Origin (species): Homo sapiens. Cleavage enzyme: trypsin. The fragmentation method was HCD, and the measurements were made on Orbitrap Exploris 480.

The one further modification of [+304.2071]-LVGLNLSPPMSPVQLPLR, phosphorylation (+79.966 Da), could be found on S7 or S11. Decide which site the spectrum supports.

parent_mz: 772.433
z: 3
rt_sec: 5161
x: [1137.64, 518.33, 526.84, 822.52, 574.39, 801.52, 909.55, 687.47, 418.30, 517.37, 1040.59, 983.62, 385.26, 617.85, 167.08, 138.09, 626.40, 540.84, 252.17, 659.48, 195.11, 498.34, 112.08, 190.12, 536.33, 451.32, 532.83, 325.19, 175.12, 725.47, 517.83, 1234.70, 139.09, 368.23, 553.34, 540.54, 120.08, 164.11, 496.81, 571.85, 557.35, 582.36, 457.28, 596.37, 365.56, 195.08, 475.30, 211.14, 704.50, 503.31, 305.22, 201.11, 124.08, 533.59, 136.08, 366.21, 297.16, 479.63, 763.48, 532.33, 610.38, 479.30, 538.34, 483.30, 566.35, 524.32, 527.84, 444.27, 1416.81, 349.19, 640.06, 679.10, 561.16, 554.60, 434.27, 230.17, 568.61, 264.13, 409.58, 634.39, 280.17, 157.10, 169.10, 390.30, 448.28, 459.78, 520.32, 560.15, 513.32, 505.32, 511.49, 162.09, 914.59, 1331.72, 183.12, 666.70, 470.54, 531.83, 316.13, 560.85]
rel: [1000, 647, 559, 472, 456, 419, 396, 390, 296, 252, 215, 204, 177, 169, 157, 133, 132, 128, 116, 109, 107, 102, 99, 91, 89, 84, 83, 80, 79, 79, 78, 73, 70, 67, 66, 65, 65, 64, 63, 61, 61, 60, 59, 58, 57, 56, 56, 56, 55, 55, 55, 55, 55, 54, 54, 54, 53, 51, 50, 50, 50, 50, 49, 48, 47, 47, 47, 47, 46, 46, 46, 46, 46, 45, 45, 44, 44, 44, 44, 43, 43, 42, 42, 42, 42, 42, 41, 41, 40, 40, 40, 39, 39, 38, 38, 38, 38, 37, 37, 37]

The modification is assigned to S7: [+304.2071]-LVGLNLS[+79.9663]PPMSPVQLPLR. Ion(s) y8 at 909.55, y9 at 1040.59 and y10 at 1137.64: match for S7, no match for S11.

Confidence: 99%
Matched peaks:
175.12  y1
195.11  internal PP
211.14  internal LP
305.22  tag ion
316.13  internal PMS
325.19  internal PVQ
368.23  y3-NH3
385.26  y3
390.30  a1
418.30  b1
498.34  y4
517.37  b2
574.39  b3
617.85  y11^2
626.40  y5
659.48  a4
687.47  b4
725.47  y6
801.52  b5
822.52  y7
909.55  y8
914.59  b6
983.62  b7-H3PO4
1040.59  y9
1137.64  y10
1234.70  y11
1416.81  y13-H3PO4